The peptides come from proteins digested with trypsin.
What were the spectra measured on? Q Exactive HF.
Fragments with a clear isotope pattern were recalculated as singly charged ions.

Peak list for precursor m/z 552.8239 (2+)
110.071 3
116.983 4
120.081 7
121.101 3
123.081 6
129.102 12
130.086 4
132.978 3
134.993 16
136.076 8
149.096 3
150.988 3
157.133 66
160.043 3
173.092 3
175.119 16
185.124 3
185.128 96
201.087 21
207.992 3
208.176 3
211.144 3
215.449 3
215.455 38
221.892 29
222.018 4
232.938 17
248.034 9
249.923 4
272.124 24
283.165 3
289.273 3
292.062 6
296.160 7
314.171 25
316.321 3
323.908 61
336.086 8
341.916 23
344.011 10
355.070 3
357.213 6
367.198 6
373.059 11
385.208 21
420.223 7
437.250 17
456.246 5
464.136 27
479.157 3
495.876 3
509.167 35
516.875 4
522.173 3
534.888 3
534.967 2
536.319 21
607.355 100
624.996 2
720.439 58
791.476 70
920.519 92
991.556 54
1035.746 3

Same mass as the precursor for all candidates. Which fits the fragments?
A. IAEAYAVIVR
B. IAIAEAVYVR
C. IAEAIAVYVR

Select C (IAEAIAVYVR).

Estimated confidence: firm, 99%
Marked peaks: 136.076: immonium Y; 157.133: a2; 173.092: int. AE-CO; 175.119: y1; 185.128: b2; 201.087: int. AE; 272.124: int. AEA; 296.160: b3-H2O; 314.171: b3; 357.213: a4; 367.198: b4-H2O; 385.208: b4; 420.223: y3-NH3; 437.250: y3; 536.319: y4; 607.355: y5; 720.439: y6; 791.476: y7; 920.519: y8; 991.556: y9